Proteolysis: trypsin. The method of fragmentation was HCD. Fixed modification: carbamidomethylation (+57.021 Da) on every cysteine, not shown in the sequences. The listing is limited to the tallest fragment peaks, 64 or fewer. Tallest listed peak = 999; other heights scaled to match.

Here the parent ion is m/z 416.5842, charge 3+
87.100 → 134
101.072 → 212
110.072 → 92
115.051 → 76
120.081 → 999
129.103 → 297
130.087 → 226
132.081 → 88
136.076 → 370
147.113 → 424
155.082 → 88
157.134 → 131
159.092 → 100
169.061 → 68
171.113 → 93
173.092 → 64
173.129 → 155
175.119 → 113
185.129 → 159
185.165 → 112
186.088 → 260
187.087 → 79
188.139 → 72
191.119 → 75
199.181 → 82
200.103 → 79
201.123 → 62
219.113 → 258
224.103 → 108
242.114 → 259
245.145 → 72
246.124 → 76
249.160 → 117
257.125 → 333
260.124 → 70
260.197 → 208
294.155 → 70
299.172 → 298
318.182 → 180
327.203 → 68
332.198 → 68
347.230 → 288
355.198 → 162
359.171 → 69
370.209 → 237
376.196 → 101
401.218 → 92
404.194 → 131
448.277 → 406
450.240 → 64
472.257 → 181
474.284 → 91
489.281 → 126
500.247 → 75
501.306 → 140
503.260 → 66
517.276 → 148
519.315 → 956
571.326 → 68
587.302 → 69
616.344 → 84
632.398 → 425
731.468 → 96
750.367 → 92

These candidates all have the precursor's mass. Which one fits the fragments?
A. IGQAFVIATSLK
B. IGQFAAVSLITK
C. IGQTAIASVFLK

Option: A; peptide: IGQAFVIATSLK. Matched fragment ions of the b and y series: 12 for A, 5 for B and 4 for C.

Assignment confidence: 0.99
Peak identities:
147.113: y1
260.197: y2
347.230: y3
448.277: y4
519.315: y5
632.398: y6
731.468: y7
171.113: b2
299.172: b3
370.209: b4
517.276: b5
616.344: b6
129.103: y1-18
130.087: y1-17
501.306: y5-18
500.247: b5-17
489.281: a5
155.082: internal AT-18
157.134: internal IA-28
173.092: internal AT
173.129: internal SL-28
185.129: internal IA
186.088: internal GQ
191.119: internal AF-28
200.103: internal QA
201.123: internal SL
219.113: internal AF
242.114: internal ATS-18
257.125: internal GQA
260.124: internal ATS
318.182: internal AFV
404.194: internal GQAF
101.072: Q immonium
120.081: F immonium